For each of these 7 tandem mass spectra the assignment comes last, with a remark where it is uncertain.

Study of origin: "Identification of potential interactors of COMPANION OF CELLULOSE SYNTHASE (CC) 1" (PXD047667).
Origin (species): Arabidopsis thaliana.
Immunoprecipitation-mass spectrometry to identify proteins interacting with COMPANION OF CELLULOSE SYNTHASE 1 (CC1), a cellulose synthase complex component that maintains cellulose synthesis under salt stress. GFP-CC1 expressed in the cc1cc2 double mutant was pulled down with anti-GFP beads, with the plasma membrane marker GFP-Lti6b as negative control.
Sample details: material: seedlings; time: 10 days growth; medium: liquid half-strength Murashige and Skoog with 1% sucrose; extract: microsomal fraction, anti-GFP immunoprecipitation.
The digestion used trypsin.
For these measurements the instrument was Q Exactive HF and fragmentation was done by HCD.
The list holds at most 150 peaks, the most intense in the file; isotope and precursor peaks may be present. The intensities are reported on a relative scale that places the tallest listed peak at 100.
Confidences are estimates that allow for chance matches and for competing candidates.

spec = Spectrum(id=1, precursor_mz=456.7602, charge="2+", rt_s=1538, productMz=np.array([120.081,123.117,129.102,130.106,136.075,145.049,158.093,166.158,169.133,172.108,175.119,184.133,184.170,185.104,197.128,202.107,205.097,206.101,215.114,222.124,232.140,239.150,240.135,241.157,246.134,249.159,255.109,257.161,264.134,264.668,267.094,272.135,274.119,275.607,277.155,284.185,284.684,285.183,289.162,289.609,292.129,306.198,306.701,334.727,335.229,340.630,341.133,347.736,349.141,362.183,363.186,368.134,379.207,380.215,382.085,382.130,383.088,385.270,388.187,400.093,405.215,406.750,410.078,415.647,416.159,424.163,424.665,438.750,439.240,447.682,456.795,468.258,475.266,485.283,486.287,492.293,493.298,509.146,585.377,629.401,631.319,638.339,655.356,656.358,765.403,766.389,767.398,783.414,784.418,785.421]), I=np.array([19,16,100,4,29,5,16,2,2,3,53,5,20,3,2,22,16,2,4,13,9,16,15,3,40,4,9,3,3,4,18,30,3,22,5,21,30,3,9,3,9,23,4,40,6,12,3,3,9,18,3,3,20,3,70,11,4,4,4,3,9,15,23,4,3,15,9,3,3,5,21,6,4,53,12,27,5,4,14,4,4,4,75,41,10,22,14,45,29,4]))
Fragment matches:
mz,ion
175.119,y1
232.140,y2
379.207,y3
492.293,y4
655.356,y5
783.414,y6
257.161,b2
158.093,y1-17
215.114,y2-17
362.183,y3-17
475.266,y4-17
766.389,y6-17
239.150,b2-18
240.135,b2-17
405.215,int QYL
120.081,imm(F)
136.075,imm(Y)
363.186,y3-17 M+1
380.215,y3 M+1
493.298,y4 M+1
656.358,y5 M+1
767.398,y6-17 M+1
784.418,y6 M+1
785.421,y6 M+2
Likeliest peptide: KQYLFGR via the M+1 peak
Estimated confidence: secure, 99%
Elemental formula: C43H66N12O10
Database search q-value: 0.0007
Stretches of unproven order: none

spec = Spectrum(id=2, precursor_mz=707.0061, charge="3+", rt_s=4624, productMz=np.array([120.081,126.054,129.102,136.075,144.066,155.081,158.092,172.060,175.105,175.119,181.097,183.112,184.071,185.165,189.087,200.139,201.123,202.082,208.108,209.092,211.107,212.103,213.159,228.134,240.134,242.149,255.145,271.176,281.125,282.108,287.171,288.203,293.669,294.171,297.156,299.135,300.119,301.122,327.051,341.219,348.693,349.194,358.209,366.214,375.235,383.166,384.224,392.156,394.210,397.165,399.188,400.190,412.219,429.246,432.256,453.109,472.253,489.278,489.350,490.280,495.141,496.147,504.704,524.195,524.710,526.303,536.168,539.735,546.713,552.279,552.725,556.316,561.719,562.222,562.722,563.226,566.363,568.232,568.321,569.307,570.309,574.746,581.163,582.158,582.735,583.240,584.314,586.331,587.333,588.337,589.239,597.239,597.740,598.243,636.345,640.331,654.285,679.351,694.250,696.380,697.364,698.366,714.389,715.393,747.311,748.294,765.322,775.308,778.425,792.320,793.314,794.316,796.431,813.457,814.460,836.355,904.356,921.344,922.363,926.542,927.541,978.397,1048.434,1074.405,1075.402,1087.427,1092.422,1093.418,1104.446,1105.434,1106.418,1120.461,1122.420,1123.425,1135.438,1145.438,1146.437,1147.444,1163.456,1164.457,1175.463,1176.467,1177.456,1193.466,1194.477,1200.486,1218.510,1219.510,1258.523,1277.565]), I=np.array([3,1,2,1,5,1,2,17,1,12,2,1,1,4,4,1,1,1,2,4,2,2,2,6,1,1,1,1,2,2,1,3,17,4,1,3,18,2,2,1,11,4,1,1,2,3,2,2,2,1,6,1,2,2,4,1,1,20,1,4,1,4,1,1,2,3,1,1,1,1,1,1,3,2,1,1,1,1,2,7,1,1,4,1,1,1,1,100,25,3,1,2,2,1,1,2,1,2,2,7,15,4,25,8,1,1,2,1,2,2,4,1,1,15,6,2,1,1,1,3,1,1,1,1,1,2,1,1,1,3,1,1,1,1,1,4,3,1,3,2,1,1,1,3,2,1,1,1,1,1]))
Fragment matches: no ion series assigned
Likeliest peptide: not identified

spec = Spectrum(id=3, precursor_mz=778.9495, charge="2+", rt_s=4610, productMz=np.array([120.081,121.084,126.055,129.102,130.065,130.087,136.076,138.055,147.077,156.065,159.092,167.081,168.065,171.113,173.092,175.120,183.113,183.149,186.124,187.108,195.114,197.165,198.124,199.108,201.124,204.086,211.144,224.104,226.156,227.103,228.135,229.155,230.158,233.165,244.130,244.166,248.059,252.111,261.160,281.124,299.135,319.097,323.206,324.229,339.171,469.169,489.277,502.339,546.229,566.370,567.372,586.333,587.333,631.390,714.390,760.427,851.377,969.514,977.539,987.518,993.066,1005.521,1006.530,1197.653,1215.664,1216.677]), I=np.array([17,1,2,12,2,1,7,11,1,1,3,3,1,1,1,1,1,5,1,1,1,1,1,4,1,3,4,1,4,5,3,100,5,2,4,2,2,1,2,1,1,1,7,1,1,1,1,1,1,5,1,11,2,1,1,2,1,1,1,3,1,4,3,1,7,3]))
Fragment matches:
mz,ion
229.155,y2
502.339,b4
631.390,b5
760.427,b6
1005.521,b9
1215.664,b11
211.144,y2-18
324.229,y3-18
987.518,b9-18
1197.653,b11-18
233.165,int LF-28
261.160,int LF
120.081,imm(F)
121.084,imm(F) M+1
230.158,y2 M+1
1006.530,b9 M+1
1216.677,b11 M+1
Likeliest peptide: KILFEETGSPLIPL
Estimated confidence: probable, 90%
Elemental formula: C74H121N15O21
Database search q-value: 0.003
Stretches of unproven order: K1-F4, T7-S9, P10-L11, P13-L14

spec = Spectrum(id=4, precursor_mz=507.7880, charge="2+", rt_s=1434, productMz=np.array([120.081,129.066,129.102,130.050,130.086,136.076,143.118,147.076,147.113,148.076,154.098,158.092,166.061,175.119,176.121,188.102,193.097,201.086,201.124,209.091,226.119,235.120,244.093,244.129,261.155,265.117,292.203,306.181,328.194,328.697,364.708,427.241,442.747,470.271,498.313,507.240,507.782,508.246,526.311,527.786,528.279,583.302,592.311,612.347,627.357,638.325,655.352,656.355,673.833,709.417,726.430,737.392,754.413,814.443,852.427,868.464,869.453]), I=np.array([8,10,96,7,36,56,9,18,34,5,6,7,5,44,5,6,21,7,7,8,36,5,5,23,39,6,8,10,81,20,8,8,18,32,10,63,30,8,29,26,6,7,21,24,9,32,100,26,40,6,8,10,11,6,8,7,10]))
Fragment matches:
mz,ion
147.113,y1
261.155,y2
427.241,b4
526.311,b5
655.352,b6
754.413,b7
868.464,b8
129.102,y1-18
130.086,y1-17
244.129,y2-17
638.325,b6-17
737.392,b7-17
498.313,a5
627.357,a6
726.430,a7
656.355,b6 M+1
Likeliest peptide: (carb)-RAVGVEVNK
Estimated confidence: favoured, 70%

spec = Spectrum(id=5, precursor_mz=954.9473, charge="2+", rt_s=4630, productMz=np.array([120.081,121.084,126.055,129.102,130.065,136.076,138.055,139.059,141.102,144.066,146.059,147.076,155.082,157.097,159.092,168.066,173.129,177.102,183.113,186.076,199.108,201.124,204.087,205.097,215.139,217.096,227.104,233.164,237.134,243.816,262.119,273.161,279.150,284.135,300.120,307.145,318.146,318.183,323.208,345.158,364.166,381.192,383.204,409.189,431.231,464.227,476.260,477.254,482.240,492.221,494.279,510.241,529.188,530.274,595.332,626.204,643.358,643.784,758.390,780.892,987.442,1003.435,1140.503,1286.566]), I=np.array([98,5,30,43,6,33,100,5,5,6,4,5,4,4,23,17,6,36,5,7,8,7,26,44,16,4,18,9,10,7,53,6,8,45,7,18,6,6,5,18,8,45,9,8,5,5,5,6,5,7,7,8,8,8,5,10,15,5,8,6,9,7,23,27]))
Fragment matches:
mz,ion
147.076,y1
284.135,y2
383.204,y3
530.274,y4
643.358,y5
758.390,y6
1286.566,y12
643.784,y12^2
205.097,b2
262.119,b3
409.189,b4
177.102,a2
381.192,a4
300.120,int PSD
318.183,int GFI
529.188,int PSDGGD
120.081,imm(F)
121.084,imm(F) M+1
Likeliest peptide: GFGFITPSDGGDDLFVHQ
Estimated confidence: probable, 90%
Elemental formula: C87H121N21O28
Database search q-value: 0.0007
Stretches of unproven order: G1-F2, I5-T6, P7-D12

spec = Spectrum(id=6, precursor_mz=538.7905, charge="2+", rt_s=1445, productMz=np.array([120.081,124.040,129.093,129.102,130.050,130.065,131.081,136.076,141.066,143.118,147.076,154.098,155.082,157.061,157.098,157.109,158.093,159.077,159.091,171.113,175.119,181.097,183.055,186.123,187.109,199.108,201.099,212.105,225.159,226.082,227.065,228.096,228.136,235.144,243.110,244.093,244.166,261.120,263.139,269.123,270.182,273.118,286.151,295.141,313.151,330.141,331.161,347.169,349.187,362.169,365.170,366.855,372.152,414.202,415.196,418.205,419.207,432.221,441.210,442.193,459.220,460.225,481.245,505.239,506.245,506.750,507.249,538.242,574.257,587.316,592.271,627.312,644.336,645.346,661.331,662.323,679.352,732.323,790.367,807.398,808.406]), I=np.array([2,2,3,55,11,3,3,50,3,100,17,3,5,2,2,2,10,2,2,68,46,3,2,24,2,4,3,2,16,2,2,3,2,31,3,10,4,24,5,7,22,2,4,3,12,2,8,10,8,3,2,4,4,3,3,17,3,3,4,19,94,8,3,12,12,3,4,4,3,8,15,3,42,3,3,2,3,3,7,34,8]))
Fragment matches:
mz,ion
147.076,y1
261.120,y2
362.169,y3
459.220,y4
587.316,y5
644.336,y6
807.398,y7
171.113,b2
270.182,b3
130.050,y1-17
243.110,y2-18
244.093,y2-17
441.210,y4-18
442.193,y4-17
627.312,y6-17
790.367,y7-17
143.118,a2
181.097,int PT-18
186.123,int GK
199.108,int PT
235.144,int VY-28
263.139,int VY
295.141,int PTN-18
313.151,int PTN
349.187,int YGK
136.076,imm(Y)
460.225,y4 M+1
808.406,y7 M+1
Likeliest peptide: GIVYGKPTNQ
Estimated confidence: secure, 99%
Elemental formula: C48H77N13O15
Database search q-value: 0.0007
Stretches of unproven order: G1-I2

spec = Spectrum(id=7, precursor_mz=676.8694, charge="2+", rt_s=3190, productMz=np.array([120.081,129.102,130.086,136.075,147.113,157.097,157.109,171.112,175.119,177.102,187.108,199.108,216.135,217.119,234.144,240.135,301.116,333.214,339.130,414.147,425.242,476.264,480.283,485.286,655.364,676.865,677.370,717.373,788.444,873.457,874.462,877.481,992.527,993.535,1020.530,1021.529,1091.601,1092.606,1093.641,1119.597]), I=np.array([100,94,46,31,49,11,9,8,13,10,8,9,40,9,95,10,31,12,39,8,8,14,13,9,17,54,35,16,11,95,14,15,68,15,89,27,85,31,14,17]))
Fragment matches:
mz,ion
147.113,y1
234.144,y2
333.214,y3
480.283,y4
877.481,y9
157.097,b1
476.264,b3
717.373,b6
873.457,b8
1020.530,b9
1119.597,b10
130.086,y1-17
216.135,y2-18
217.119,y2-17
129.102,a1
992.527,a9
1091.601,a10
187.108,int SV
120.081,imm(F)
136.075,imm(Y)
874.462,b8 M+1
993.535,a9 M+1
1021.529,b9 M+1
1092.606,a10 M+1
Likeliest peptide: (carb)-LYRPGSVGFVSK
Estimated confidence: probable, 85%
Elemental formula: C62H97N17O17
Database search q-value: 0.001
Stretches of unproven order: Y2-R3, P4-S6, V7-G8